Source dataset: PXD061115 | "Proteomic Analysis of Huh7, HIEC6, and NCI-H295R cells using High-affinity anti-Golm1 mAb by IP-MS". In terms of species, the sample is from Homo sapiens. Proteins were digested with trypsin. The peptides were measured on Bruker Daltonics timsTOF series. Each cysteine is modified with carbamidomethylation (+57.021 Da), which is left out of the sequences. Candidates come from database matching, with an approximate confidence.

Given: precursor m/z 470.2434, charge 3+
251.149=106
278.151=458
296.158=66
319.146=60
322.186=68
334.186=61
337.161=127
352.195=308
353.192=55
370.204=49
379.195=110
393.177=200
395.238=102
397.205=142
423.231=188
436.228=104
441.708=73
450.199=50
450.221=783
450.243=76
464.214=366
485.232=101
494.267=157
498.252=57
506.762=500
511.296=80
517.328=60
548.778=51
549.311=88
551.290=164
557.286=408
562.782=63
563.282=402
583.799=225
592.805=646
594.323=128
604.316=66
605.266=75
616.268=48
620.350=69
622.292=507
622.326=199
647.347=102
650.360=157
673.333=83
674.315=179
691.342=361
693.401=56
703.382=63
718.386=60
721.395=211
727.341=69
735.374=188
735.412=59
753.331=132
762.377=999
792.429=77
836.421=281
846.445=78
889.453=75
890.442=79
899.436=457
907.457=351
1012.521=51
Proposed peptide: [Gln->pyro-Glu]-QIATLHAQVADMK - 99%
Mods: cyclisation to pyroglutamate on the N-terminus
Explained intensity: 67%
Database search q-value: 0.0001
From protein: Myosin-9 (MYH9, P35579)
Protein positions: 1358-1370
Protein's organism: Homo sapiens
Measured neutral mass: 1407.708 Da
Peaks accounted for: 251.149 [int(LH)]; 278.151 [y2]; 296.158 [b3]; 322.186 [int(LHA)]; 334.186 [int(TLH-H2O)]; 337.161 [int(HAQ)]; 352.195 [int(TLH)]; 370.204 [int(AQVA)]; 379.195 [b4-H2O]; 393.177 [y3]; 397.205 [b4]; 423.231 [int(ATLH)]; 436.228 [int(HAQV)]; 441.708 [y8-NH3²⁺]; 450.221 [y8²⁺]; 450.243 [int(LHAQ)]; 464.214 [y4]; 498.252 [y9-NH3²⁺]; 506.762 [y9²⁺]; 548.778 [y10-NH3²⁺]; 557.286 [y10²⁺]; 563.282 [y5]; 583.799 [y11-H2O²⁺]; 592.805 [y11²⁺]; 647.347 [b6]; 673.333 [y6-H2O]; 674.315 [y6-NH3]; 691.342 [y6]; 718.386 [b7]; 762.377 [y7]; 846.445 [b8]; 899.436 [y8]; 1012.521 [y9]